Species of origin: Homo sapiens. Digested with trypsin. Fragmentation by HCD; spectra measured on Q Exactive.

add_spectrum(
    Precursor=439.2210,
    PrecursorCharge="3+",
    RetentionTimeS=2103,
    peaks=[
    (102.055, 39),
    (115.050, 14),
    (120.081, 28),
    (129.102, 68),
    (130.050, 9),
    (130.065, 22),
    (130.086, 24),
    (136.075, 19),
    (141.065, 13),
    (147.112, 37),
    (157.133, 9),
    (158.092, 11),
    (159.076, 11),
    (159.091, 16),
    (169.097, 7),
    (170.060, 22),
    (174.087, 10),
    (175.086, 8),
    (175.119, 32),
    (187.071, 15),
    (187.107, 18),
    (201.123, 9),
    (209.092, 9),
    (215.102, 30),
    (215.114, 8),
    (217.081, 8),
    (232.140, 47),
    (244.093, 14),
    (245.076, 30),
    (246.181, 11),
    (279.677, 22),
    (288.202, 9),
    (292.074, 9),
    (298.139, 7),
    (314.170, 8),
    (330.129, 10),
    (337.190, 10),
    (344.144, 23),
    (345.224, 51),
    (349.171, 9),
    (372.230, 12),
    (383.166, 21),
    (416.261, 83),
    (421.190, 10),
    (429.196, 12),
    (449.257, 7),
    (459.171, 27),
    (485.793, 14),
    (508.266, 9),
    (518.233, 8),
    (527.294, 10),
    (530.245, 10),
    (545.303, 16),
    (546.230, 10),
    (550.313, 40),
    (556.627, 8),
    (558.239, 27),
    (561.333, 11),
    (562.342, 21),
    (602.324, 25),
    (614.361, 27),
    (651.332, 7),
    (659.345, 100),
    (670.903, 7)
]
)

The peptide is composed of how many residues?
It has 13 residues.

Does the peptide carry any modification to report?
Yes, modified as follows: deamidation on N2.

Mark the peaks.
ion	m/z
y1 +R	175.119
y2 +G	232.140
y3 +L	345.224
y4 +A	416.261
y5 +E	545.303
y6 +G	602.324
y7 +G	659.345
b2 +VN[Deamidated]	215.102
b3 +V	314.170
b4 +D	429.196
b5 +E	558.239
y1-NH3	158.092
y2-NH3	215.114
y5-H2O	527.294
a2	187.107
a5	530.245
internal GGE	244.093
internal N[Deamidated]VD	330.129
internal VDE	344.144
internal N[Deamidated]VDE	459.171
immonium E	102.055

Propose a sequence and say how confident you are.
VN[Deamidated]VDEVGGEALGR, probability 98%

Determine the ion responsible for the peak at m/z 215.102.
m/z 215.102 corresponds to b2, i.e. the first 2 residues (VN), charge 1+.

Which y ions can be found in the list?
y1, y2, y3, y4, y5, y6 and y7.